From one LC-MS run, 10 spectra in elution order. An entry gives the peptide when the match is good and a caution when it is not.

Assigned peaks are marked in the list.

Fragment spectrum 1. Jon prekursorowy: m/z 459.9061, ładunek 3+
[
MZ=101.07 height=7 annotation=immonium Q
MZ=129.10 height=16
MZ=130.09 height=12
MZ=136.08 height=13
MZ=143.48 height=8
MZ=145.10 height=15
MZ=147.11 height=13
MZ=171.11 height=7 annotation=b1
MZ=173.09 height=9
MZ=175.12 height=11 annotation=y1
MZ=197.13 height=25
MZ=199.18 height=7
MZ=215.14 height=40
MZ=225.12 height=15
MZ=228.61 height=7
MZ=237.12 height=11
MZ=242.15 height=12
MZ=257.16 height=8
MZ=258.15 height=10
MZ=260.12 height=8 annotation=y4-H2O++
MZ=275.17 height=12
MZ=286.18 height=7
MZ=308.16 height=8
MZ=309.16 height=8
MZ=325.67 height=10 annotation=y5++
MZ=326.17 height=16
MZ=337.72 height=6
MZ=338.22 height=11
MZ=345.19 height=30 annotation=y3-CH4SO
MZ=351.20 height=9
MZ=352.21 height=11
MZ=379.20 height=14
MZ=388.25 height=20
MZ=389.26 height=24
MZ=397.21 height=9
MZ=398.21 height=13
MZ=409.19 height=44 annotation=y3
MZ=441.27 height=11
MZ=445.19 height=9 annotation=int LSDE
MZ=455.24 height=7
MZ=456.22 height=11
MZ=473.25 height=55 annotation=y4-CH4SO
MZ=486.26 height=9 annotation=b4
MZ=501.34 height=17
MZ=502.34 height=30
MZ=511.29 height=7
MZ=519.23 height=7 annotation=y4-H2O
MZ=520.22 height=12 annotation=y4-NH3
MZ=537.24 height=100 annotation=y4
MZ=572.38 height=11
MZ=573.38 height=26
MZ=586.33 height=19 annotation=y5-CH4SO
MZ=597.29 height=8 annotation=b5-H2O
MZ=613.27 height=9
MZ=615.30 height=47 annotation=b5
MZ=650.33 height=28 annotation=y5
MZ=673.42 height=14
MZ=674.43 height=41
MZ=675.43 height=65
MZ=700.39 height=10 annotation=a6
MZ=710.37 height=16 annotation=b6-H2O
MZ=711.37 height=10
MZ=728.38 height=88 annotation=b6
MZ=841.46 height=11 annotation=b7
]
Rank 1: (ac)-KLSDELLQSM(ox)R, probability 0.35

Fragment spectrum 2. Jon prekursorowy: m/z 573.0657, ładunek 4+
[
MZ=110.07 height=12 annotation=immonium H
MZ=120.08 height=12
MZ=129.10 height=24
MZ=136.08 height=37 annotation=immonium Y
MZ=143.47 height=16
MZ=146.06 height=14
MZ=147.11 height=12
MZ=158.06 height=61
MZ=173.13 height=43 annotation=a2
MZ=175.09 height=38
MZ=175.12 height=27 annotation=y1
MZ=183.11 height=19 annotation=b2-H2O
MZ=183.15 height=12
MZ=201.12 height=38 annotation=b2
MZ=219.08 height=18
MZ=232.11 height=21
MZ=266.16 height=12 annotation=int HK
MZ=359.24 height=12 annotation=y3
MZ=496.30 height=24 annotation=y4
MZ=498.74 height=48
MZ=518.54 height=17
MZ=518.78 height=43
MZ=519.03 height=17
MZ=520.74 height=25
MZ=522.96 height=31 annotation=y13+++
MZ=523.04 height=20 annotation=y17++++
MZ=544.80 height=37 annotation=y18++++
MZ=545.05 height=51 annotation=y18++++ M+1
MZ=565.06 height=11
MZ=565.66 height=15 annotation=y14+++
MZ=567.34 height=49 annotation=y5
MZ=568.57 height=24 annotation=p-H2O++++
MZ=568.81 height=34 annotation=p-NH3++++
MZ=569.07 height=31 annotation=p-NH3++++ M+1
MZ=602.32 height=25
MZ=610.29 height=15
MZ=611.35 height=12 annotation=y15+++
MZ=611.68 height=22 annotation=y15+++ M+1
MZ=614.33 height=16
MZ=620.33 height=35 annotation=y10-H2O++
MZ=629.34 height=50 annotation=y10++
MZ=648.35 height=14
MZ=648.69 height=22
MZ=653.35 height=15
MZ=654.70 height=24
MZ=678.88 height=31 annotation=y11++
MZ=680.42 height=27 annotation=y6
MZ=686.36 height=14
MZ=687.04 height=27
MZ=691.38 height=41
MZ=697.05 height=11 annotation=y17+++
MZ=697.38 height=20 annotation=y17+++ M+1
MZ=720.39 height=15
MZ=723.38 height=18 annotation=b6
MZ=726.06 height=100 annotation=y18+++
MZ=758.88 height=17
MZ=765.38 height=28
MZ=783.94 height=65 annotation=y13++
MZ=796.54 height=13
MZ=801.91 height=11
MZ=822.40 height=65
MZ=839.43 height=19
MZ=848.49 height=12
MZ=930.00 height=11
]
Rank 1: LSQEHKPLVDYNK(cam)LAHALR, probability 0.50 / LSQEHKPLVD(cam)YNKLAHALR, probability 0.20
Positional isomers that this scan does not fully resolve.

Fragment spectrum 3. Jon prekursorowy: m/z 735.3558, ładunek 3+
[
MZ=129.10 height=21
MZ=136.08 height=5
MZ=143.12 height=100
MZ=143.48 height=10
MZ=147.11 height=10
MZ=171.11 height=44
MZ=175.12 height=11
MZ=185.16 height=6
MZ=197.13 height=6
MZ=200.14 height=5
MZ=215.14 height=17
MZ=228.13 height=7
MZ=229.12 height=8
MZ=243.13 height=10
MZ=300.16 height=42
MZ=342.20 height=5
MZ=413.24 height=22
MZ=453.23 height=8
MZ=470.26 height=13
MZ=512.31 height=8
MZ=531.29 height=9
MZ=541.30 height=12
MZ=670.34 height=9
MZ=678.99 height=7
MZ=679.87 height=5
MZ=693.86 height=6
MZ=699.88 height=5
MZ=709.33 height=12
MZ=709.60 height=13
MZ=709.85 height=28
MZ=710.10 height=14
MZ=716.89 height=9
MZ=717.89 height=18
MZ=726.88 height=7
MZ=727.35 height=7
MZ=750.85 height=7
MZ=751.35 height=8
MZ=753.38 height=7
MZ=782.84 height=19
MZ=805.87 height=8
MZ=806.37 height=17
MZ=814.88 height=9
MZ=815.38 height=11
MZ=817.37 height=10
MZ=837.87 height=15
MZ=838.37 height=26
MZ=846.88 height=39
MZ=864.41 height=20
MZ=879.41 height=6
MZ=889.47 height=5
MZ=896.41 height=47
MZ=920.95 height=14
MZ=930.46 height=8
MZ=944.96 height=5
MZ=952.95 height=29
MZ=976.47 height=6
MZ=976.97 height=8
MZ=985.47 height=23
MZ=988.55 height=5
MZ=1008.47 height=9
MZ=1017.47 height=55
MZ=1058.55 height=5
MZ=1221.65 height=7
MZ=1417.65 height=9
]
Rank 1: no peptide assigned

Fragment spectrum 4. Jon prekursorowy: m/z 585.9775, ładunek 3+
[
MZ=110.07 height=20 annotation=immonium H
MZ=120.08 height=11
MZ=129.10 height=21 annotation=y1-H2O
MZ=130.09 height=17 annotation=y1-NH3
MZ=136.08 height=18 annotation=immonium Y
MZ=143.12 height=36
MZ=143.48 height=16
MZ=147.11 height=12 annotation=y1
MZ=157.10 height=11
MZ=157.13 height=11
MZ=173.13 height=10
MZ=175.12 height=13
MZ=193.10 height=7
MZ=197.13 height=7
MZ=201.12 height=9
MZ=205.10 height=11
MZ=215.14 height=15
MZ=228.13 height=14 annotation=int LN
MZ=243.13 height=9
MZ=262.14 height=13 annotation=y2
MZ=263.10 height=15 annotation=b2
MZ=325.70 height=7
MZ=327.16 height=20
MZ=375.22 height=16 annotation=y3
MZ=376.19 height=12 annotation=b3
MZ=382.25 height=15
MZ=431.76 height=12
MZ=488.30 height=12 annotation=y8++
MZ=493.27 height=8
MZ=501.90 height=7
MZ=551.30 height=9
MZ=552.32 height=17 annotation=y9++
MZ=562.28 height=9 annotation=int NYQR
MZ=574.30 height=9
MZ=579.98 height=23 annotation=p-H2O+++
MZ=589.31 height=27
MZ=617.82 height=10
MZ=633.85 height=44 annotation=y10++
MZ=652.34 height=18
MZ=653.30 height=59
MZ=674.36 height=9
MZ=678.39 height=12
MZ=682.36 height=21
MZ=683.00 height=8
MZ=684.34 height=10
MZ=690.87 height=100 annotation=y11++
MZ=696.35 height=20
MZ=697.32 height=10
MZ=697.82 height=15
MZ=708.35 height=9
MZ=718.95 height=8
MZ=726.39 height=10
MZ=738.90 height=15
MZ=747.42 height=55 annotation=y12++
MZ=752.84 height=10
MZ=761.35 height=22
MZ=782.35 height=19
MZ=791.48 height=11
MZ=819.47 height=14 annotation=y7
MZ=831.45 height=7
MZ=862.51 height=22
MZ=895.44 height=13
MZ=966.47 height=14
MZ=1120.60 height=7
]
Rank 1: (fo)-YALNYQRPPLHIDK, probability 0.85

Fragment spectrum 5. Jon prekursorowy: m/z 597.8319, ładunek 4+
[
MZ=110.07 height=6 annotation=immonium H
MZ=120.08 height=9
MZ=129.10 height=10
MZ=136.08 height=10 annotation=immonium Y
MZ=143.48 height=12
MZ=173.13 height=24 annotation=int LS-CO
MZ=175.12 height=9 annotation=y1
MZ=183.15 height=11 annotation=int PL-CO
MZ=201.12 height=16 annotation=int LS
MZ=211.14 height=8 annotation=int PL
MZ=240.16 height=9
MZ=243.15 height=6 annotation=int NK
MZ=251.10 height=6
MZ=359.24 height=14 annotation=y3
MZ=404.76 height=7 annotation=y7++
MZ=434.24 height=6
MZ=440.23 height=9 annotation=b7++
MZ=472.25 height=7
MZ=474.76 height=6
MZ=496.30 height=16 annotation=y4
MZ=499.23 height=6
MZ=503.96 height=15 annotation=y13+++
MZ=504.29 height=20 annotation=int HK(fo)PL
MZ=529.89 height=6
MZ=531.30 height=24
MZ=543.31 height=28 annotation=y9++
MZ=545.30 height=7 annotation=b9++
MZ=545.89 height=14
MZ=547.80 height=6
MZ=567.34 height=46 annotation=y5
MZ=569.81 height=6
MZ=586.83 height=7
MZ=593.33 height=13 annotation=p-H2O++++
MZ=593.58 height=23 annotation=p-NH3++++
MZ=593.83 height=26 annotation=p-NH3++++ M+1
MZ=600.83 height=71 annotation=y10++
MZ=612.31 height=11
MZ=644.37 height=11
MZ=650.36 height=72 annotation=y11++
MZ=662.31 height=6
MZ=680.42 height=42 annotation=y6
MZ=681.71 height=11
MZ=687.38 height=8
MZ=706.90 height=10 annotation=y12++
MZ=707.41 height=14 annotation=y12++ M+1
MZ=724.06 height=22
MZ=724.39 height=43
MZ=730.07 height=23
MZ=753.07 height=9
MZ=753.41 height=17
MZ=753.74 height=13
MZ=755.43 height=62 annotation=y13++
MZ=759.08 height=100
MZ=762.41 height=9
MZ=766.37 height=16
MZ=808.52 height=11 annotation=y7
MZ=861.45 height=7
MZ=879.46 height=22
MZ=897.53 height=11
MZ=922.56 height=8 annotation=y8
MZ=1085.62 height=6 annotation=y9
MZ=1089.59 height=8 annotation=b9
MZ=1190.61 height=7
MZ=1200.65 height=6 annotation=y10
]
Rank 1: KLSQEHK(fo)PLVDYNKLAHALR, probability 0.60 / KLS(fo)QEHKPLVDYNKLAHALR, probability 0.15 / K(fo)LSQEHKPLVDYNKLAHALR, probability 0.10
Positional isomers that this scan does not fully resolve.

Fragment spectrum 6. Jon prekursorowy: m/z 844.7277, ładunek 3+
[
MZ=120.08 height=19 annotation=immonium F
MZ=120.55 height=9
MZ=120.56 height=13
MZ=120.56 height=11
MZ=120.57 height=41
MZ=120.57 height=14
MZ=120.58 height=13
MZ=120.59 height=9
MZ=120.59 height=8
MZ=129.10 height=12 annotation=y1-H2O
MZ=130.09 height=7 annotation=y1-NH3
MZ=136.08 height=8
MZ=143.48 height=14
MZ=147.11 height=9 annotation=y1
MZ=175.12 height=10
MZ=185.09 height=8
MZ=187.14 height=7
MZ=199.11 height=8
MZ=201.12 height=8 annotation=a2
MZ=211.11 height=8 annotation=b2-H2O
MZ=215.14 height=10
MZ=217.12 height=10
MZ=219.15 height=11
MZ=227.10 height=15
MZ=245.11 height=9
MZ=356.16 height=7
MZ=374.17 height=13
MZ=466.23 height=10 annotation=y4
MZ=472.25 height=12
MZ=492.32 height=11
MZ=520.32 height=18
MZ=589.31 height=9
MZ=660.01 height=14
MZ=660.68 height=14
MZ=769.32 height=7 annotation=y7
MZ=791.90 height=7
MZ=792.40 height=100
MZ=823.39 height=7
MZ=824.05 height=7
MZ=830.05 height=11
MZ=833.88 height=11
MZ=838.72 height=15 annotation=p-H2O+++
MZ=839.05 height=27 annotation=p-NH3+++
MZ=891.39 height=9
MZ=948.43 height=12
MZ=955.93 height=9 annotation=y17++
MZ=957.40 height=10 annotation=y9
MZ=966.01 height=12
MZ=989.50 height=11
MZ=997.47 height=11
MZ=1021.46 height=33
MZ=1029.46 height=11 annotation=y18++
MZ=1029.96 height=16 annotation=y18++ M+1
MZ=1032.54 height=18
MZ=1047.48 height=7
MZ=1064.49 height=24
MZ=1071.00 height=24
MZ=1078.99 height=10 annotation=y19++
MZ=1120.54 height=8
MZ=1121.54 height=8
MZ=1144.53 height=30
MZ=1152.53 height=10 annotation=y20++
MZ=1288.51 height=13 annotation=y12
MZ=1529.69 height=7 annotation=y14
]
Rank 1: (+26)-TTFVFLDH(ox)LKDTDTSGMDSTMK, probability 0.40

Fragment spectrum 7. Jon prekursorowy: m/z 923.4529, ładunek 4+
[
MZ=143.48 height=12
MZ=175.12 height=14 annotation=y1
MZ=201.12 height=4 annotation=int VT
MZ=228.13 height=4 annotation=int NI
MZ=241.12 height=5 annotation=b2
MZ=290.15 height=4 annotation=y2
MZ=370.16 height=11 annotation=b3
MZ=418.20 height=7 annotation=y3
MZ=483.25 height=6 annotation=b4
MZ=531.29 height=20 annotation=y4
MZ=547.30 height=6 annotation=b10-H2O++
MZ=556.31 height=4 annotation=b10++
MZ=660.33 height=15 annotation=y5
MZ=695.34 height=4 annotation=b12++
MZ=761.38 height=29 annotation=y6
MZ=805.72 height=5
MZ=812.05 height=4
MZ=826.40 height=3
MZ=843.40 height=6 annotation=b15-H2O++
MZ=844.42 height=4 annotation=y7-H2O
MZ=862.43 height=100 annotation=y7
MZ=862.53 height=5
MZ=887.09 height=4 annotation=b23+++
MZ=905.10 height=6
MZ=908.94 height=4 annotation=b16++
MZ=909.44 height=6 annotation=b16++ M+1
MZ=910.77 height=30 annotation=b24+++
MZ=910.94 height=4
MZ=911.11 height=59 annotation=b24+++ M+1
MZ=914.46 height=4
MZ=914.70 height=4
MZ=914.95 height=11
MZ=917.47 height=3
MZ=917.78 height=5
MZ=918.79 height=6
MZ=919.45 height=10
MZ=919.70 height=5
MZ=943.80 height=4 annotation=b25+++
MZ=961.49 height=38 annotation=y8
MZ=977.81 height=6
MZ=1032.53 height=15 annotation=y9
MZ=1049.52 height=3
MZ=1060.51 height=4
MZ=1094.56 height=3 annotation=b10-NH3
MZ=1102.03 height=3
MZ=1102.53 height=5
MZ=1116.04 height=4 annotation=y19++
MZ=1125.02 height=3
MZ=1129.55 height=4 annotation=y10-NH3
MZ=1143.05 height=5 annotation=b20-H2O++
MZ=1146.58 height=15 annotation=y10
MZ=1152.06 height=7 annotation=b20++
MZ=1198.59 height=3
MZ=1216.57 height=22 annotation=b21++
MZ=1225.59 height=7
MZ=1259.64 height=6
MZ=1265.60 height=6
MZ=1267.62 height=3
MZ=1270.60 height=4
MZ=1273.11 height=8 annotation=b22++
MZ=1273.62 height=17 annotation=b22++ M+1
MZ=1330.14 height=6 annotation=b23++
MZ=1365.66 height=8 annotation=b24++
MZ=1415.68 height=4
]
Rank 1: (+26)-VDELKGTLQTMM(ox)AENIRDNTELNAVTTELQDR, probability 0.45 / (+26)-VDELKGTLQTM(ox)MAENIRDNTELNAVTTELQDR, probability 0.35
Positional isomers that this scan does not fully resolve.

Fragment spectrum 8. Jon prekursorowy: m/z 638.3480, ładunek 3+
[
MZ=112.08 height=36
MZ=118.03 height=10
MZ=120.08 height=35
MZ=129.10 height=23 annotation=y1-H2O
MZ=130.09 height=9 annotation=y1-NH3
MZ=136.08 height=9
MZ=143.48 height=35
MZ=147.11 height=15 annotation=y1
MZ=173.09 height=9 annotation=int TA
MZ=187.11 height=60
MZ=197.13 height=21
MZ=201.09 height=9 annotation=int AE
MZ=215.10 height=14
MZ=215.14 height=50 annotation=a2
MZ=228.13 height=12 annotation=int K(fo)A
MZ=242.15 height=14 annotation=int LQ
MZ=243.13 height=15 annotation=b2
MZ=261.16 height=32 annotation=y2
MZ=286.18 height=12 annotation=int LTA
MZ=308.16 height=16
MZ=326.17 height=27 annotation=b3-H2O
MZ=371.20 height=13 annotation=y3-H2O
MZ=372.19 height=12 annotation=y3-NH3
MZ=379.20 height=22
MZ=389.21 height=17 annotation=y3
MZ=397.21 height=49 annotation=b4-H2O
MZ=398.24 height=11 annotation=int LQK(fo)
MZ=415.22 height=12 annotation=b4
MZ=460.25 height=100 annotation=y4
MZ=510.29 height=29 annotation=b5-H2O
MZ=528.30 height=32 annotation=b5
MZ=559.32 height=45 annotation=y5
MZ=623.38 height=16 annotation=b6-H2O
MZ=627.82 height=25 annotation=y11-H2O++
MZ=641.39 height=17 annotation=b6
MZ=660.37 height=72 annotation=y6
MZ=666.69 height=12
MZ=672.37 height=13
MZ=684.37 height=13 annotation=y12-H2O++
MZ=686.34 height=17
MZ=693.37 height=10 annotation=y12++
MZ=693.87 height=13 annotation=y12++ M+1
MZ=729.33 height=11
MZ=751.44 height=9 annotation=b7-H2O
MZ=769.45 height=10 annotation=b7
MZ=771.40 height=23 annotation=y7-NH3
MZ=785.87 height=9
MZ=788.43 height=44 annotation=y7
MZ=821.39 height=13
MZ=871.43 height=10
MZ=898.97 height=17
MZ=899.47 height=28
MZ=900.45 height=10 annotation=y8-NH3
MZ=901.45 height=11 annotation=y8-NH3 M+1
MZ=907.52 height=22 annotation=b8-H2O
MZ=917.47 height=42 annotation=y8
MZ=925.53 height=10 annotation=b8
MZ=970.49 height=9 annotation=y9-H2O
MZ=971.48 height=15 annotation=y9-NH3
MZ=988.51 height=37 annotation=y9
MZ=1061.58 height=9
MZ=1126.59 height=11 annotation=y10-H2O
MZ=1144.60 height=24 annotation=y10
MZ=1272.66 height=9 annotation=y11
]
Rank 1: ELTALLQK(fo)AEQTVAQNK, probability 0.90

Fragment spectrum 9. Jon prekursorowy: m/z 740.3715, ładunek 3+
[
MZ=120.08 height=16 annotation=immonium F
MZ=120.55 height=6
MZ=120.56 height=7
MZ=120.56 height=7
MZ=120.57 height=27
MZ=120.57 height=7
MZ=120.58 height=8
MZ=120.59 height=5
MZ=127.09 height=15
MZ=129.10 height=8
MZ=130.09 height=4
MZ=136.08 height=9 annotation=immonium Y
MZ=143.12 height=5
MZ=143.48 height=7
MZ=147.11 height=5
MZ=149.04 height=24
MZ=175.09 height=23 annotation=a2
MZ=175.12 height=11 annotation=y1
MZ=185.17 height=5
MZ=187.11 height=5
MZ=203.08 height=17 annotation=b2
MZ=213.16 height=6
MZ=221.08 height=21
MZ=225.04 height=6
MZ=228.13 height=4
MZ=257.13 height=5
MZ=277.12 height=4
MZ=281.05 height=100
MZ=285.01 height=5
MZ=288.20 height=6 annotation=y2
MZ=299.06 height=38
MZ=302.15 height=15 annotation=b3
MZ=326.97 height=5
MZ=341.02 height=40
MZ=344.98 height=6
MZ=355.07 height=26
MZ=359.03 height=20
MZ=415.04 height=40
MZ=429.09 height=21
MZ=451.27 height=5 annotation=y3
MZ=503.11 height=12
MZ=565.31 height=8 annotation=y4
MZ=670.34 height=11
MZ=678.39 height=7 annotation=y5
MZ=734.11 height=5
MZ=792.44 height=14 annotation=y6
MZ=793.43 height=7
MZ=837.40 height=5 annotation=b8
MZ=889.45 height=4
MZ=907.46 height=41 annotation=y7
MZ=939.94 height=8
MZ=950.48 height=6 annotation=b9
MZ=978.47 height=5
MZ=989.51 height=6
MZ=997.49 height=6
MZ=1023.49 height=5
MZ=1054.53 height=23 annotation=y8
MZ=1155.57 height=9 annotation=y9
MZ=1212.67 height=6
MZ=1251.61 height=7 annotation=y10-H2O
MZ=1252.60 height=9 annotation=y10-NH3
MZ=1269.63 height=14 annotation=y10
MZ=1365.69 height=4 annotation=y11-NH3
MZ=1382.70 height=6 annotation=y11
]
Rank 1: AMVIGMAYLNTFN(deam)NLNYLR, probability 0.90 / AMVIGMAYLNTFNN(deam)LNYLR, probability 0.10
Positional isomers that this scan does not fully resolve.

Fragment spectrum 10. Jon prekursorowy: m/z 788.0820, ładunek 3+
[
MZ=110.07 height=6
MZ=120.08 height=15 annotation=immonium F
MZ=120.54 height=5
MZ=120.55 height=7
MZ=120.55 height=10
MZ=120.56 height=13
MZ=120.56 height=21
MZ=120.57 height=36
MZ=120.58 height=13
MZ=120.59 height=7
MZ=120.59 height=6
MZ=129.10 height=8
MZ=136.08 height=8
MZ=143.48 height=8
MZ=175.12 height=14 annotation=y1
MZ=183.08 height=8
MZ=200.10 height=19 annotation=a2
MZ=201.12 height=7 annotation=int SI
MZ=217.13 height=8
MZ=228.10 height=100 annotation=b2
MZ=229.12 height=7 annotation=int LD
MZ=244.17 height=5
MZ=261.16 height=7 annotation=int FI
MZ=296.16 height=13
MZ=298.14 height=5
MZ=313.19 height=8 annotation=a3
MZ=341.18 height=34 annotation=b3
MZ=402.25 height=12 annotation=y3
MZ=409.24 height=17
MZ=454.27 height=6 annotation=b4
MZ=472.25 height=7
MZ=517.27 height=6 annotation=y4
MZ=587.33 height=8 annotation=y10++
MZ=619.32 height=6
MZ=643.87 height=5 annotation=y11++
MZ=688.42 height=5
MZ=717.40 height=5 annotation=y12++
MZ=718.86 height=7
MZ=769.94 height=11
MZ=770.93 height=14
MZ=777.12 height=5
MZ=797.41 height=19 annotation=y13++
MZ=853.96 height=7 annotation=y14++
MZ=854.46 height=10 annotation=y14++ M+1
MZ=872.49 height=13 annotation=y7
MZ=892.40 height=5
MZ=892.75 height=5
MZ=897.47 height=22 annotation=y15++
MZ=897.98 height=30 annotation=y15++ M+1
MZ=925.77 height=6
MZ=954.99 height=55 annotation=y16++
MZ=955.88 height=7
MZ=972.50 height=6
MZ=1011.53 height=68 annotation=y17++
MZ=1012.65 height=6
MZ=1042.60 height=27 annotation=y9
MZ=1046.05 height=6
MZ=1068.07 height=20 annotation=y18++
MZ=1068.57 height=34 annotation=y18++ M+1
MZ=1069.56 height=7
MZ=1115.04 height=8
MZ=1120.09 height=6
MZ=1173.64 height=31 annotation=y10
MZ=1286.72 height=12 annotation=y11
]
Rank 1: (+26)-SNILDSIC(cam)FIMGINKLDNIR, probability 0.70

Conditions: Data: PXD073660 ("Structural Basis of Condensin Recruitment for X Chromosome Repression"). The biological material was derived from Caenorhabditis elegans. Sample conditions: treatment: BS3 cross-linking; dose: 0.5 mM BS3; extract: in-gel trypsin digest of cross-linked bands. Proteins were subjected to digestion with trypsin. Measured on Orbitrap Ascend.